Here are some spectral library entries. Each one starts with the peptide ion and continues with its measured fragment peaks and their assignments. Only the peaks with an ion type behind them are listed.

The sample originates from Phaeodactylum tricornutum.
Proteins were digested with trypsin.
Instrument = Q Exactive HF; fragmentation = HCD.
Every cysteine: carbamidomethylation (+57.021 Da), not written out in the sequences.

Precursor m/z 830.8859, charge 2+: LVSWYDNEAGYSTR
136.076 / 999 = immonium Y
158.092 / 78 = y1-17
159.091 / 329 = immonium W
175.119 / 438 = y1
185.165 / 561 = a2
213.160 / 264 = b2
246.124 / 208 = internal SW-28
274.119 / 249 = internal SW
282.180 / 60 = b3-18
363.200 / 73 = y3
583.281 / 172 = y5
654.321 / 316 = y6
897.401 / 391 = y8
1012.425 / 397 = y9
1175.496 / 458 = y10
1448.593 / 297 = y12
ID confidence: secure